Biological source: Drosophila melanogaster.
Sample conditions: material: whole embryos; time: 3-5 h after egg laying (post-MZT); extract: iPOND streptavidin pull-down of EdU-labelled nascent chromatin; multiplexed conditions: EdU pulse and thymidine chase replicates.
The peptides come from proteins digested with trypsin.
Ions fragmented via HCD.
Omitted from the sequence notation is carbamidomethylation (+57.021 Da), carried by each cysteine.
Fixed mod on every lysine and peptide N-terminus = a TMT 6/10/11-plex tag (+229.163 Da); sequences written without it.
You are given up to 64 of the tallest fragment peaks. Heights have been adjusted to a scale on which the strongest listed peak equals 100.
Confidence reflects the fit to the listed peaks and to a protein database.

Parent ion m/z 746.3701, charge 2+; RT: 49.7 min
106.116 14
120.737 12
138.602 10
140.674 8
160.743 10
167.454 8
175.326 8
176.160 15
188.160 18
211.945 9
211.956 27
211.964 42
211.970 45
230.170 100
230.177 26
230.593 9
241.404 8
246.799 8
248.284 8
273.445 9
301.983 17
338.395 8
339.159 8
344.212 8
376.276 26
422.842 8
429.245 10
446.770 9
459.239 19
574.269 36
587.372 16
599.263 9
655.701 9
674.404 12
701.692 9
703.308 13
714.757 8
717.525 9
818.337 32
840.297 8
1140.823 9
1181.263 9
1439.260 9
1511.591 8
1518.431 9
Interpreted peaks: 230.17 (cleaved tag) | 574.27 (b(3)) | 818.34 (b(5)) | 376.28 (y(1)) | 459.24 (b(2)) | 587.37 (y(3)) | 703.31 (b(4)) | 674.40 (y(4)) | 344.21 (b(1))
Proposed peptide: NDDEDSPNK [99%]
Molecular formula: C55[13C]8H100N14[15N]2O25 | Precursor mass error: +0.1 ppm | Explained intensity: 37% | Backbone bonds with an ion: 7 of 8 | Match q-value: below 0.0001 | Protein: Large ribosomal subunit protein eL31 (RpL31, Q9V597) | Taxon: Drosophila melanogaster | Order not fixed by the main ion series: P7-N8